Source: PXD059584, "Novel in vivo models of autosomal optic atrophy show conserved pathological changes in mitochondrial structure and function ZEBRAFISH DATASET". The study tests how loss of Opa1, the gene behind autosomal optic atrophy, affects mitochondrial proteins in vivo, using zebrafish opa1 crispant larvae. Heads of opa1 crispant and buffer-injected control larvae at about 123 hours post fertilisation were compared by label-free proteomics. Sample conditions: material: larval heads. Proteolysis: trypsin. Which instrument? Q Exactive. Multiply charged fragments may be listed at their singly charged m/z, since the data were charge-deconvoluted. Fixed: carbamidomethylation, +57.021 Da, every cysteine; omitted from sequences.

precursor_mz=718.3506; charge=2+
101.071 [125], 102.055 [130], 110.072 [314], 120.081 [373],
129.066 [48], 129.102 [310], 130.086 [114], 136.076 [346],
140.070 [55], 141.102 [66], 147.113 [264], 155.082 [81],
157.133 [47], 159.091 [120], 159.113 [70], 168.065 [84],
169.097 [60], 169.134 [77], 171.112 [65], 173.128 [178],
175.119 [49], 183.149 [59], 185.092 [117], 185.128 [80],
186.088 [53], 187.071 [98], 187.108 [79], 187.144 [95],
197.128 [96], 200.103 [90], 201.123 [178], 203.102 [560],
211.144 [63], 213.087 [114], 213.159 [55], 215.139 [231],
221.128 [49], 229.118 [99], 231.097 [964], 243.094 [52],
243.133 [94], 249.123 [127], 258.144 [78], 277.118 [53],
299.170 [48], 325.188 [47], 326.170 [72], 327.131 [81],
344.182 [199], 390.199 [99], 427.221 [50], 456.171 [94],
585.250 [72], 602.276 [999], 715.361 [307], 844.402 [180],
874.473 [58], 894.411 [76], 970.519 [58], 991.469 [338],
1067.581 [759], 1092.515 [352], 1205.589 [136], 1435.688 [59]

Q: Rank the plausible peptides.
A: TELTFELPDNEK
Match confidence: 99%

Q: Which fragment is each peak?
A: 602.276 [y5] | 231.097 [b2] | 203.102 [a2] | 120.081 [immonium F] | 1092.515 [y9] | 991.469 [y8] | 129.102 [y1-H2O] | 715.361 [y6] | 147.113 [y1] | 215.139 [internal LT] | 344.182 [b3] | 844.402 [y7] | 102.055 [immonium E] | 249.123 [internal TF] | 213.087 [b2-H2O] | 130.086 [y1-NH3] | 390.199 [y3] | 197.128 [internal LT-H2O] | 187.144 [internal LT-CO] | 456.171 [internal PDNE] | 243.133 [internal EL] | 327.131 [internal PDN] | 258.144 [y2-H2O] | 326.170 [b3-H2O] | 585.250 [y5-NH3] | 211.144 [internal LP] | 183.149 [internal LP-CO] | 1435.688 [precursor] | 277.118 [internal FE] | 427.221 [b4-H2O] | 221.128 [internal TF-CO]

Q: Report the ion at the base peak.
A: At m/z 602.276 the ion is y5, which denotes the last 5 residues (PDNEK), charge 1+.

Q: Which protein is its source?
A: Transmembrane emp24 domain-containing protein 3 precursor (tmed3, B3DKM3), residues 18 to 29.